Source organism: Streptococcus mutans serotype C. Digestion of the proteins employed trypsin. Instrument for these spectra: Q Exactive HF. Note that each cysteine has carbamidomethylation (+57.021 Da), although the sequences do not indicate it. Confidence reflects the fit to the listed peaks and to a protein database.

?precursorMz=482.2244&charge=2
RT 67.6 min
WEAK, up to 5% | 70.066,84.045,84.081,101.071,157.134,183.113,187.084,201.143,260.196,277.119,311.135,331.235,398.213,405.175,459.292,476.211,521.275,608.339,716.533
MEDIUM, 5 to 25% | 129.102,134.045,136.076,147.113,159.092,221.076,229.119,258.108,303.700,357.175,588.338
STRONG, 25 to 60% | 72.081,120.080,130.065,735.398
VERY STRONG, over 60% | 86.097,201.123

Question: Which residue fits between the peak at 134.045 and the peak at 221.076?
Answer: That is a gap of 87.031, so it matches serine (S) (residue mass 87.032).

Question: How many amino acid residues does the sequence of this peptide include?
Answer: 8 amino acid residues.

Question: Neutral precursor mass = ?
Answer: The neutral mass is 962.434 Da, from (m/z − 1.00728) × 2.

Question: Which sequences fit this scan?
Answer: {"QEVISWSD": 0.95}

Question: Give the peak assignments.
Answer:
134.045  y1
221.076  y2
258.108  b2
357.175  b3
101.071  a1
72.081  immonium V
84.045  immonium E-H2O
86.097  immonium L/I
159.092  immonium W

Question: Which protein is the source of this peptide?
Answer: NAD(P)H-dependent oxidoreductase (IGS65_000725, A0AAX1K3V7), residues 214 to 221.

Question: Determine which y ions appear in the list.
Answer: y1 and y2.

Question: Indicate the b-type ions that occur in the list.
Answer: b2 and b3.

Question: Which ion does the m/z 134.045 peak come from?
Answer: The signal at m/z 134.045 is annotated y1: the last residue (D), charge 1+.